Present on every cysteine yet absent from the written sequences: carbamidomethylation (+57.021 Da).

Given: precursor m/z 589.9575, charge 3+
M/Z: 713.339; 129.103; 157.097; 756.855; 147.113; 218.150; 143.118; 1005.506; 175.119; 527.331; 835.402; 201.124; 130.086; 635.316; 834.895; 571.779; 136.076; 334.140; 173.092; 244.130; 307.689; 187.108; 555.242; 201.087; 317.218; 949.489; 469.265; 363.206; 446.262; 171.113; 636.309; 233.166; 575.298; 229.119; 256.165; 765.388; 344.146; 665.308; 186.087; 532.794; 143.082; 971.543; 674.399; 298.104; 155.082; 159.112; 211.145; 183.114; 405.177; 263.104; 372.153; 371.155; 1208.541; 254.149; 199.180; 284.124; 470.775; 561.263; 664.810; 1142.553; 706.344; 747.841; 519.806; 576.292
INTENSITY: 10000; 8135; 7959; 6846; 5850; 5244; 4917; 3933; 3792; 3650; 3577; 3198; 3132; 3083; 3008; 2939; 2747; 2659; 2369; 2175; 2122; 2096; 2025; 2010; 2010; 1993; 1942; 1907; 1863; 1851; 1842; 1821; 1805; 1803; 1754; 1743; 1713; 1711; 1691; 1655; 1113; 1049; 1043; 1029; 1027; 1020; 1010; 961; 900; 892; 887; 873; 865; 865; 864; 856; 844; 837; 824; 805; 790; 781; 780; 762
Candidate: VGVSPGEHGEIMEEVAK, high
PTMs: none
Elemental formula: C75H122N20O27S
Explained intensity: 63%
Bonds covered: 14 of 16
Source protein: Lipoprotein, YaeC family (Pden_4308, A1BA28)
Observed mass: 1766.851 Da
Marked peaks: y1 = 147.113, y2 = 218.150, y3 = 317.218, y3++ = 159.112, y4 = 446.262, y5 = 575.298, y6 = 706.344, y9 = 1005.506, y10 = 1142.553, y10++ = 571.779, y11++ = 636.309, y12++ = 664.810, y13++ = 713.339, y14++ = 756.855, y16++ = 834.895, b2 = 157.097, b3 = 256.165, y1-NH3 = 130.086, y2-NH3 = 201.124, y14-H2O++ = 747.841, a2 = 129.103, int. VA-CO = 143.118, int. PG = 155.082, int. VA = 171.113, int. VS = 187.108, int. EV = 229.119, int. GVS = 244.130, int. PGE = 284.124, int. SPGE = 371.155, y16++ 13C = 835.402

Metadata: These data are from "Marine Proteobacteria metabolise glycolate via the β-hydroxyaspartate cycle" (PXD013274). Species sampled: Paracoccus denitrificans PD1222. Recorded for this sample: strain: PD1222; material: cells; time: mid-exponential phase; extract: SDS lysate, tryptic peptides (SP3). The digestion used trypsin. The instrument used was Q Exactive.